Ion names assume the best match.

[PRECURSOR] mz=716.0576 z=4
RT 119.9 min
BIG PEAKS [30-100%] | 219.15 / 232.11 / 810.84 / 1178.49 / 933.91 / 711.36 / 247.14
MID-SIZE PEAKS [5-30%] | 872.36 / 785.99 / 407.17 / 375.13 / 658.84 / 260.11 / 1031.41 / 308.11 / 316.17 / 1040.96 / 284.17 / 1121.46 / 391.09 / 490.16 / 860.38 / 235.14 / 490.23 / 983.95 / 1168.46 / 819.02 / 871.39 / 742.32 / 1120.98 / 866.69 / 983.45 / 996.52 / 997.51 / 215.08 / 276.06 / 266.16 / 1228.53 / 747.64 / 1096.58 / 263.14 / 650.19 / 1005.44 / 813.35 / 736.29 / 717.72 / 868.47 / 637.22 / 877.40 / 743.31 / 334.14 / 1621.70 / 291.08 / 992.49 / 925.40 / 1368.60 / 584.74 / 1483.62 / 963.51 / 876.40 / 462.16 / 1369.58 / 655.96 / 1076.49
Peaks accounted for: [(284.17, "y2 +HK"), (711.36, "y6"), (871.39, "y7 +C(cam)"), (1031.41, "y8 +C(cam)"), (584.74, "y9^2 +H"), (1368.60, "y11 +SL"), (1483.62, "y12 +D"), (742.32, "y12^2"), (810.84, "y13^2 +H"), (860.38, "y14^2 +V"), (933.91, "y15^2 +F"), (983.45, "y16^2 +V"), (655.96, "y16^3"), (1040.96, "y17^2 +D"), (1120.98, "y18^2 +C(cam)"), (747.64, "y18^3"), (1178.49, "y19^2 +D"), (785.99, "y19^3"), (819.02, "y20^3 +V"), (872.36, "y21^3 +C(cam)"), (247.14, "b2 +VF"), (407.17, "b3 +C(cam)"), (266.16, "y2-H2O"), (925.40, "y15-NH3^2"), (219.15, "a2"), (232.11, "C(cam)V-CO internal"), (260.11, "C(cam)V internal"), (276.06, "DC(cam) internal"), (308.11, "FC(cam) internal"), (375.13, "C(cam)VD internal"), (391.09, "DC(cam)D internal"), (490.16, "VDC(cam)D internal"), (983.95, "y16^2 13C")]
Top hit: VFC(cam)VDC(cam)DVFVHDSLHC(cam)C(cam)PGC(cam)IHK
Probability correct: 99%
Also possible: none
Mods: carbamidomethylation on C3, carbamidomethylation on C6, carbamidomethylation on C16, carbamidomethylation on C17 and carbamidomethylation on C20
Theoretical neutral mass: 2860.2012 Da
Bonds covered: 16 of 22
Order taken from the database: V1-F2, S13-L14, P18-I21, H22-K23

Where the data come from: organism=Homo sapiens. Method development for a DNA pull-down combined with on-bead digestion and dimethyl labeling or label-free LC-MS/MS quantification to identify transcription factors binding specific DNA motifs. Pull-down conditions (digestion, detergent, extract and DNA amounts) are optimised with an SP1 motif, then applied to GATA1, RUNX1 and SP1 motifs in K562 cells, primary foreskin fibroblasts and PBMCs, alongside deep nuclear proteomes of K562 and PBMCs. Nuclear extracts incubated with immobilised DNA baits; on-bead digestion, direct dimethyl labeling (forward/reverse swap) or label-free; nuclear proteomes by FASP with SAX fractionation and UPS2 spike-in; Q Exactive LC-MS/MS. The sample: strain: K562; treatment: none (nuclear proteome); extract: nuclear extract, FASP digest; method: label-free, SAX fractionation; fraction: SAX pH 6. Fragmentation | HCD.